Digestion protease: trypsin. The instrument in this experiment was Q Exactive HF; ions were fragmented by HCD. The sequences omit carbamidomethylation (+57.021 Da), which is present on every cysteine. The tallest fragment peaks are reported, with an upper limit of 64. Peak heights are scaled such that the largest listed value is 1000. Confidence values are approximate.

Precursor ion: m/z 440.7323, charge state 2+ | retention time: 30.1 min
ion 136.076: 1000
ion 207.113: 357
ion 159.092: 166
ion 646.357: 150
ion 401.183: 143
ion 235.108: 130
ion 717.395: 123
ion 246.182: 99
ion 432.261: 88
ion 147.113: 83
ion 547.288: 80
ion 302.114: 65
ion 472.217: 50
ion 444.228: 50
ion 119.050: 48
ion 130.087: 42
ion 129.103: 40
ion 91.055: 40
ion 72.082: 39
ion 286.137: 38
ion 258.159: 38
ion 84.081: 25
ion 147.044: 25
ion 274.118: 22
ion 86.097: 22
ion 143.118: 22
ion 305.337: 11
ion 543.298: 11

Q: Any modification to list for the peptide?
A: Nope.

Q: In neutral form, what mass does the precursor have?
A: Computed: 879.450 Da. Method: (m/z − 1.00728) × 2.

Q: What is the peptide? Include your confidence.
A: YAVDWVK (confidence 99%)

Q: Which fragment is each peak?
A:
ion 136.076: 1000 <Imm-Y>
ion 207.113: 357 <a2>
ion 159.092: 166 <Imm-W>
ion 646.357: 150 <y5>
ion 401.183: 143 <int VDW>
ion 235.108: 130 <b2>
ion 717.395: 123 <y6>
ion 246.182: 99 <y2>
ion 432.261: 88 <y3>
ion 147.113: 83 <y1>
ion 547.288: 80 <y4>
ion 302.114: 65 <int DW>
ion 472.217: 50 <int AVDW>
ion 444.228: 50 <unassigned>
ion 119.050: 48 <unassigned>
ion 130.087: 42 <y1-NH3>
ion 129.103: 40 <y1-H2O>
ion 91.055: 40 <unassigned>
ion 72.082: 39 <Imm-V>
ion 286.137: 38 <unassigned>
ion 258.159: 38 <unassigned>
ion 84.081: 25 <Imm-K-NH3>
ion 147.044: 25 <unassigned>
ion 274.118: 22 <int DW-CO>
ion 86.097: 22 <unassigned>
ion 143.118: 22 <unassigned>
ion 305.337: 11 <unassigned>
ion 543.298: 11 <unassigned>

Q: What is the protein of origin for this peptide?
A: Fatty acid synthase subunit beta (VDGE_00631, A0A444S966), residues 621 to 627; number of other genes with the same peptide: 1.